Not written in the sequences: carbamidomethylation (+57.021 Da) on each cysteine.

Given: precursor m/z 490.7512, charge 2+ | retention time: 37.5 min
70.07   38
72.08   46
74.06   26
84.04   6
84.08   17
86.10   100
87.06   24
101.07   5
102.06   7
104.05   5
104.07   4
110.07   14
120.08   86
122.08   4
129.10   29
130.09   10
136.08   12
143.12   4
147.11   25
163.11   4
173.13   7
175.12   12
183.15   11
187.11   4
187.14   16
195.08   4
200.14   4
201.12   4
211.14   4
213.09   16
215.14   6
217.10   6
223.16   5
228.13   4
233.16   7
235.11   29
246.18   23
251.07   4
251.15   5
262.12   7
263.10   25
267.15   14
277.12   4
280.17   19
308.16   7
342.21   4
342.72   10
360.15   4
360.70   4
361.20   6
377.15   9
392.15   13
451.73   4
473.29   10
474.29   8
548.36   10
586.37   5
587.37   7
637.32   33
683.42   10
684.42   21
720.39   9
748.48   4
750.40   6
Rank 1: (+42.01)-STLFEDVK (confidence 99%)
Formula: C44H69N9O16
Intensity explained: 53%
Cleavages seen: 5 of 7
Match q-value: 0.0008
Protein match: Tropomyosin (PMEA_00009954, A0AAU9Y468)
Location: 2-9
Matched peaks: 86.10: L/I immonium | 120.08: F immonium | 72.08: V immonium | 637.32: y5 | 129.10: y1-H2O | 74.06: T immonium | 147.11: y1 | 246.18: y2 | 84.08: K-NH3 immonium | 187.14: int. TL-CO | 213.09: b2-H2O | 392.15: int. FED | 130.09: y1-NH3 | 102.06: a1 | 84.04: E-H2O immonium | 361.20: y3 | 215.14: int. TL | 750.40: y6 | 277.12: int. FE

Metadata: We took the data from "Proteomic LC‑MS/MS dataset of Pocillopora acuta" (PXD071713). Sample organism: Pocillopora acuta. Pools of 10 larvae extracted with TFA and neutralised with Tris, reduced (TCEP), alkylated (chloroacetamide), trypsin-digested and C18-desalted. NanoLC on CSH C18 with a 45 min gradient, Q Exactive HF, positive ESI, Top20 DDA. Recorded for this sample: material: whole larvae (pool of 10); time: stage 4 settler. The enzyme used for digestion was trypsin. How were the spectra acquired? On Q Exactive HF, using HCD.